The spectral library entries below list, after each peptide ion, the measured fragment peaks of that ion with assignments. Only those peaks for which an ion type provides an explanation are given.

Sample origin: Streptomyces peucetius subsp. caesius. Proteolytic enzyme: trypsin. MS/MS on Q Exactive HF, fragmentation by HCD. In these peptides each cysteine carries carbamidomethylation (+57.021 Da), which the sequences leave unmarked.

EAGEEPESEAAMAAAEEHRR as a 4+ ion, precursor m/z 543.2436
-----
mz: 159.076, int: 19 = int GE-CO
mz: 173.092, int: 12 = a2+
mz: 175.119, int: 76 = y1+
mz: 183.076, int: 24 = b2-H2O+
mz: 187.072, int: 75 = int GE
mz: 199.070, int: 18 = int ES-H2O
mz: 199.108, int: 23 = int EP-CO
mz: 209.093, int: 15 = int EP-H2O
mz: 217.083, int: 14 = int ES
mz: 227.102, int: 37 = int EP
mz: 234.643, int: 14 = y3++
mz: 274.121, int: 11 = int AAM
mz: 298.103, int: 18 = int GEE-H2O
mz: 314.133, int: 15 = int PES
mz: 316.113, int: 33 = int GEE
mz: 369.138, int: 13 = b4-H2O+
mz: 387.152, int: 9 = b4+
mz: 434.719, int: 18 = y7++
mz: 468.274, int: 15 = y3+
mz: 470.241, int: 65 = y8++
mz: 498.183, int: 13 = b5-H2O+
mz: 516.192, int: 15 = b5+
mz: 535.763, int: 67 = y9++
mz: 571.281, int: 71 = y10++
mz: 606.800, int: 100 = y11++
mz: 671.316, int: 23 = y12++
mz: 714.837, int: 68 = y13++
mz: 779.353, int: 16 = y14++
mz: 780.375, int: 10 = y6-NH3+
-----
Reliability: near certain

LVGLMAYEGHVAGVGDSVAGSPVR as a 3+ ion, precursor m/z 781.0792
-----
mz: 169.133, int: 11 = int PV-CO
mz: 175.119, int: 29 = y1+
mz: 185.165, int: 100 = a2+
mz: 186.124, int: 10 = y3++
mz: 197.128, int: 17 = int PV
mz: 213.160, int: 57 = b2+
mz: 235.108, int: 16 = int AY
mz: 270.181, int: 70 = b3+
mz: 324.130, int: 14 = int EGH
mz: 371.240, int: 16 = y3+
mz: 515.295, int: 26 = y5+
mz: 586.337, int: 41 = y6+
mz: 685.395, int: 12 = y7+
mz: 772.434, int: 36 = y8+
mz: 797.393, int: 10 = y17++
mz: 944.478, int: 41 = y10+
mz: 1043.544, int: 11 = y11+
mz: 1065.012, int: 12 = y22++
mz: 1065.522, int: 29 = y22++ 13C
mz: 1100.568, int: 53 = y12+
mz: 1171.605, int: 76 = y13+
mz: 1270.671, int: 31 = y14+
mz: 1464.740, int: 17 = y16+
-----
Reliability: very likely